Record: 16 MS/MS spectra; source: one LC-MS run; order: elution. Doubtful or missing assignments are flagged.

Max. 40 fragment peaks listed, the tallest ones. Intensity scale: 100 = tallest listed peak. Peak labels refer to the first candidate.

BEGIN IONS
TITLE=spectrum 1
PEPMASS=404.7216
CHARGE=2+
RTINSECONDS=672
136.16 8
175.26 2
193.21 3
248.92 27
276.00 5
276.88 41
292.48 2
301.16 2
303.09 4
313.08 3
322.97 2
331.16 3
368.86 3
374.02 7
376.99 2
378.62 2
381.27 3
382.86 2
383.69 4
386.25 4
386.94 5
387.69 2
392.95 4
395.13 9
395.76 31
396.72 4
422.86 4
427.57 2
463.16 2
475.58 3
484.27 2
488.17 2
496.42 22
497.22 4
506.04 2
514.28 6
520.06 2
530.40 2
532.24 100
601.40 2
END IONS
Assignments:
532.24: y5
276.88: b2
395.76: parent-H2O^2
248.92: a2
374.02: y3
514.28: y5-H2O
303.09: y2
506.04: b5
ID: YLGTAQR, 0.95
Formula: C35H57N11O11 | Error: +5.9 ppm | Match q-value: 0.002 | Taxon: Trichococcus patagoniensis

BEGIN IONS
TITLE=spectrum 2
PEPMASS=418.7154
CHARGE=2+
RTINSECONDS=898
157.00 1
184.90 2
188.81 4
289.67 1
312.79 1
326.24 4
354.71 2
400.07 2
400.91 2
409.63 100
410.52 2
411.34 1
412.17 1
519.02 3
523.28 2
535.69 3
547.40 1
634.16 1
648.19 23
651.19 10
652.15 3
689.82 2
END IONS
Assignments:
409.63: parent-H2O^2
648.19: y6
188.81: b2
ID: GMTDTALK, 0.85 / anything else, 0.15
Formula: C34H61N9O13S | Error: +6.3 ppm | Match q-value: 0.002 | Taxon: Trichococcus patagoniensis

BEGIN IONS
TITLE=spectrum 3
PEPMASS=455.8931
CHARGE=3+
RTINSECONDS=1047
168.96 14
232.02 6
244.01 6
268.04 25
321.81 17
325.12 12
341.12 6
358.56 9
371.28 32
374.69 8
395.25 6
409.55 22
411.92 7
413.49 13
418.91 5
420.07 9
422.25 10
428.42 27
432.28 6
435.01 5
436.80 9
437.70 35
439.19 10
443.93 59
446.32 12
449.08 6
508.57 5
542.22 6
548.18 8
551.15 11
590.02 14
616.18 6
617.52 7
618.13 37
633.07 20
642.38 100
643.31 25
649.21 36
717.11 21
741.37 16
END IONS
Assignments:
618.13: b5
649.21: y6
409.55: b7^2
717.11: b6
325.12: y6^2
422.25: y8-H2O^2
374.69: y7^2
548.18: y5
508.57: b9-H2O^2
ID: M(+15.99)VEEIVTSEGQK, 0.90
Formula: C56H96N14O23S | Error: +5.9 ppm | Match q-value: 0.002 | Taxon: Trichococcus patagoniensis

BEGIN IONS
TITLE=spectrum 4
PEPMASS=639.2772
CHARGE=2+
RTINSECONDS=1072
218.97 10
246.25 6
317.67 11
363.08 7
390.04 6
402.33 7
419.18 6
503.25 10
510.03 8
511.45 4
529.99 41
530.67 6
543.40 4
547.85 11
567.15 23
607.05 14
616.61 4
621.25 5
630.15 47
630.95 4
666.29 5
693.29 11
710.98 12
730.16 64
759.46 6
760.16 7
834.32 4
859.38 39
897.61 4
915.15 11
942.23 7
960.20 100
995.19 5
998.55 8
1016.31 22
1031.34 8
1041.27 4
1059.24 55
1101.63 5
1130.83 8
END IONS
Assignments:
960.20: y8
730.16: y6
1059.24: y9
630.15: parent-H2O^2
529.99: y9^2 or b5-H2O
859.38: y7
567.15: y5
710.98: b6
317.67: b3
693.29: b6-H2O
915.15: b8
547.85: b5
218.97: b2
510.03: y4
942.23: y8-H2O
363.08: y3
419.18: b4
1041.27: y9-H2O
ID: SMVTEYGM(+15.99)SEK, 0.99
Formula: C52H84N12O21S2 | Error: +6.5 ppm | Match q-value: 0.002 | Taxon: Trichococcus patagoniensis

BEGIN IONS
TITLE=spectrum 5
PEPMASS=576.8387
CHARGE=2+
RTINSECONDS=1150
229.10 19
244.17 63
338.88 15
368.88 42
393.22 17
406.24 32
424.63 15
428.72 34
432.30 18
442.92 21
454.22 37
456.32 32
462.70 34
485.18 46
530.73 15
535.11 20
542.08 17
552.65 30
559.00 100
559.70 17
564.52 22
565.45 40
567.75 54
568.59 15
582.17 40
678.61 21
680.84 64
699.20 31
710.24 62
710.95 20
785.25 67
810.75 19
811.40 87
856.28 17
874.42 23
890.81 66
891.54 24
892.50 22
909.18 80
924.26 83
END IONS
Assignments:
811.40: y7
924.26: y8
909.18: b8
244.17: y2
710.24: y6
567.75: parent-H2O^2
582.17: y5
454.22: y4
462.70: y8^2
406.24: y7^2
699.20: b6
442.92: b4
229.10: b2
ID: EVITQQPIPK, 0.99
Formula: C52H89N13O16 | Error: +6.8 ppm | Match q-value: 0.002 | Taxon: Trichococcus patagoniensis

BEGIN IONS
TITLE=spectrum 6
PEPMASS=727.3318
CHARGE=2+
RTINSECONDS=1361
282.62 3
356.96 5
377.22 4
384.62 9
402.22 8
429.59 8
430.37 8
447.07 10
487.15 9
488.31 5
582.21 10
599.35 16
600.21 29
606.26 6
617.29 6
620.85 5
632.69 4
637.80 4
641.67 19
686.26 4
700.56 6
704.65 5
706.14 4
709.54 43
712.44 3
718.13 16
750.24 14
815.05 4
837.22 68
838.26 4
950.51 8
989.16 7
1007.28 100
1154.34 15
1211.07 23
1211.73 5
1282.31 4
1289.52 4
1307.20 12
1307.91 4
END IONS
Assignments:
1007.28: y9
837.22: y7
600.21: b7-NH3
641.67: y12^2
718.13: parent-H2O^2
599.35: b7-H2O
1154.34: y10
750.24: y6
1307.20: b13
447.07: b5
487.15: b6-NH3
950.51: y8
617.29: b7
606.26: y11^2
838.26: y7+i
377.22: y3
1282.31: y12
686.26: b8-H2O
632.69: y12-H2O^2
1289.52: b13-H2O
ID: GNAGFGLSEDETEK, 0.99
Formula: C60H92N16O26 | Error: +8.4 ppm | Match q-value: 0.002 | Taxon: Trichococcus patagoniensis

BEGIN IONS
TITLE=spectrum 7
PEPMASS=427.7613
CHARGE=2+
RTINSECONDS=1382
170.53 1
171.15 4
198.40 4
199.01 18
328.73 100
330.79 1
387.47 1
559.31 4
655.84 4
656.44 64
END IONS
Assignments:
328.73: y6^2
656.44: y6
199.01: b2
559.31: y5
171.15: a2
ID: VVPGDVLR, 0.90
Formula: C38H67N11O11 | Error: +6.9 ppm | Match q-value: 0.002 | Taxon: Trichococcus patagoniensis

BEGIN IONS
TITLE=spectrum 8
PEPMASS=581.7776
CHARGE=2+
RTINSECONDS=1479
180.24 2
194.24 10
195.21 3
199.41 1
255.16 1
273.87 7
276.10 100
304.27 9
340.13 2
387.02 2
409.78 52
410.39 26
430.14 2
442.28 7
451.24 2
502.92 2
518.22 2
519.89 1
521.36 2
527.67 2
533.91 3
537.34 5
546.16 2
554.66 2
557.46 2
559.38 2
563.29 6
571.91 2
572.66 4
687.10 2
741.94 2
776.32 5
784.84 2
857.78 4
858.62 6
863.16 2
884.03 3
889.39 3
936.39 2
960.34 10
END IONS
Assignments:
960.34: y8
273.87: b3
776.32: y6
572.66: parent-H2O^2
889.39: y7
ID: MAALDDEELR, 0.90
Formula: C47H79N13O19S | Error: +6.1 ppm | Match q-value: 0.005 | Taxon: Trichococcus patagoniensis

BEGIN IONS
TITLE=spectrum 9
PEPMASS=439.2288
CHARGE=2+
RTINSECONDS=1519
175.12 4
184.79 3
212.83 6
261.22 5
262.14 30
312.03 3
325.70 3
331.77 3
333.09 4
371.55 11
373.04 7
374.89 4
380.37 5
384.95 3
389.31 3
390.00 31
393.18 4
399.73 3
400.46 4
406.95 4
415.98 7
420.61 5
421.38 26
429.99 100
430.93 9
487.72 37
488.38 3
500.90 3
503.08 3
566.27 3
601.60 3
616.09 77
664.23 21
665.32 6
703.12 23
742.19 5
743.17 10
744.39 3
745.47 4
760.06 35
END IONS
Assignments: none made
ID: no reliable match

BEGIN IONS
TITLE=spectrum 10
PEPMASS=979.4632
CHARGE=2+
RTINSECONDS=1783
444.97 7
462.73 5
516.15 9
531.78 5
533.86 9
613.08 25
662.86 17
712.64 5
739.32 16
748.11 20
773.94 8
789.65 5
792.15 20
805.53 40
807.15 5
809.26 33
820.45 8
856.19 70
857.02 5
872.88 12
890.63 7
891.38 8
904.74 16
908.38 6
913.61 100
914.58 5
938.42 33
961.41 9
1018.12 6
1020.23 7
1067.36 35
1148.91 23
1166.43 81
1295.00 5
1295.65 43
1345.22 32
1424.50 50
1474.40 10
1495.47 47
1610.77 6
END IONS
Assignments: none made
ID: no confident match

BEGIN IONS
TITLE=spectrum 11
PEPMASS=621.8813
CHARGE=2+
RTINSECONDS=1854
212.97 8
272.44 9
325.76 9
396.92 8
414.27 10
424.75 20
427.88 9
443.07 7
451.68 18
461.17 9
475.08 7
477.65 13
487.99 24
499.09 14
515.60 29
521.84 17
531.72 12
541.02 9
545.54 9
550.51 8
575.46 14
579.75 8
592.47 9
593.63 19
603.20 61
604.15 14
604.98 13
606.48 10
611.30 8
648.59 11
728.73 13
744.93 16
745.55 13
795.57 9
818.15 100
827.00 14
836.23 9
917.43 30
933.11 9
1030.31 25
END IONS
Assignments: none made
ID: unknown

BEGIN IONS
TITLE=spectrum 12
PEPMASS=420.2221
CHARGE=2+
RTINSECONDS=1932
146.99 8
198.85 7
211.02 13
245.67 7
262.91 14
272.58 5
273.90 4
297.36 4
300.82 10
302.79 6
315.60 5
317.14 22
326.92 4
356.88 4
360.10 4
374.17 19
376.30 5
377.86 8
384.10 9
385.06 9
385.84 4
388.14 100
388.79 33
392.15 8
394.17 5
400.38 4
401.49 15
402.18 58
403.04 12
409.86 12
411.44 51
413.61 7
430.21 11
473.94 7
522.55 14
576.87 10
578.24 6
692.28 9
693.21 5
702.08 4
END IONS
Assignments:
411.44: parent-H2O^2
317.14: y3
262.91: b2
430.21: y4
692.28: y6
392.15: b3-H2O
146.99: y1
693.21: b6
ID: M(+15.99)DFLGLK, 0.99
Formula: C38H62N8O11S | Error: +4.5 ppm | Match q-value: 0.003 | Taxon: Trichococcus patagoniensis

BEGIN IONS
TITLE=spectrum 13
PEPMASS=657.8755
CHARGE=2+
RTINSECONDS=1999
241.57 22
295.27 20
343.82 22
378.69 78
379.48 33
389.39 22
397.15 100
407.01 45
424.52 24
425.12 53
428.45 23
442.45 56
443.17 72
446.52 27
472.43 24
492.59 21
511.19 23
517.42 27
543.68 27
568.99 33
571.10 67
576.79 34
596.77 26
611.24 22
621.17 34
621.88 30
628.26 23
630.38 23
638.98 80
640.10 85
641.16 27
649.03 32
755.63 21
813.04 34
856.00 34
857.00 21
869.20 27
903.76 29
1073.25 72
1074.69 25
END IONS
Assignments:
1073.25: y10
571.10: b5
442.45: b4
425.12: b4-NH3
649.03: parent-H2O^2
517.42: y5
869.20: b8
630.38: y6
389.39: y3
ID: IQSLENIAGTIR, 0.99
Formula: C56H99N17O19 | Error: +4.7 ppm | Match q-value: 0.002 | Taxon: Trichococcus patagoniensis

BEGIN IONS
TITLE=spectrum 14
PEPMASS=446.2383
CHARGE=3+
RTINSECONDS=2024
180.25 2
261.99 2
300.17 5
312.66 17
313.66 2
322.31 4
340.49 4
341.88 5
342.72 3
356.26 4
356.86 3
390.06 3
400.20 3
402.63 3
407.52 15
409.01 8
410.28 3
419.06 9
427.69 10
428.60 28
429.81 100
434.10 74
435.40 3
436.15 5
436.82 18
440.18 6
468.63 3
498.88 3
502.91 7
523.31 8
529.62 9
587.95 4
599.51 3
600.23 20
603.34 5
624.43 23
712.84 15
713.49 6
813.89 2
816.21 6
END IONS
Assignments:
624.43: y5
600.23: b5
312.66: y5^2
407.52: b7^2
419.06: y3-NH3
523.31: y4
713.49: b6
436.15: y3
322.31: y2
390.06: b3
ID: IM(+15.99)ELPITSNFR, 0.99
Formula: C59H97N15O18S | Error: +5.5 ppm | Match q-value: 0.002 | Taxon: Trichococcus patagoniensis

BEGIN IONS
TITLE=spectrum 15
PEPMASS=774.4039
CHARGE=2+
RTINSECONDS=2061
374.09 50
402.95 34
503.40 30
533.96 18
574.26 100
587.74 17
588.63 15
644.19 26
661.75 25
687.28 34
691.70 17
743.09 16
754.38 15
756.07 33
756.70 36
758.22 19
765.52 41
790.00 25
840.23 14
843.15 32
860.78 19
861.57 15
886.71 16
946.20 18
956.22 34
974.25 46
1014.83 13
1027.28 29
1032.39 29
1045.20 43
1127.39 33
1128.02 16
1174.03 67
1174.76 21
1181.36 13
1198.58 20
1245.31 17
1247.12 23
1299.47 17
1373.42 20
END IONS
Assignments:
574.26: y5
374.09: y3
974.25: b9
1045.20: b10
765.52: parent-H2O^2
402.95: b4-H2O
687.28: y6
1127.39: y10
503.40: y4
1027.28: b10-H2O
644.19: b6-H2O
790.00: b7
1198.58: y11
1373.42: b13
758.22: y7
533.96: b5
1299.47: y12
1245.31: b12
ID: M(+15.99)TTALQQAIAEAQR, 0.99
Formula: C63H110N20O23S | Error: +10.3 ppm | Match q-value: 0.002 | Taxon: Trichococcus patagoniensis

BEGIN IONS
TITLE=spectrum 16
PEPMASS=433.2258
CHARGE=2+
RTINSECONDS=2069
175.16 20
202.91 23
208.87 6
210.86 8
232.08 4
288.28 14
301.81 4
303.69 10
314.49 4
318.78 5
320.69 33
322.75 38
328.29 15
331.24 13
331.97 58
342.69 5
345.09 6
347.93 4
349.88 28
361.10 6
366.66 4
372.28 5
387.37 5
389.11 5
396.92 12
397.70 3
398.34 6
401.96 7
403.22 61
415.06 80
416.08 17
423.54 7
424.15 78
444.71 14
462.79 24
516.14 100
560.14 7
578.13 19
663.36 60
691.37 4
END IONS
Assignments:
516.14: y4
424.15: parent-H2O^2
403.22: y3
663.36: y5
331.97: b3-H2O or y5^2
349.88: b3
202.91: b2
175.16: y1
578.13: b5
288.28: y2
560.14: b5-H2O
691.37: b6
ID: DSFLDIR, 0.98
Formula: C38H60N10O13 | Error: +3.4 ppm | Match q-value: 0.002 | Taxon: Trichococcus patagoniensis

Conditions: The sample is from Trichococcus patagoniensis. The sample: strain: DSM 18806T; material: cells; treatment: growth at 0 °C; extract: French press lysate, in-gel tryptic digest; fraction: gel slice a. Digestion protease: trypsin. How were the spectra acquired? On LTQ Orbitrap, using CID. The fragment scans are low resolution (about ±0.5 m/z).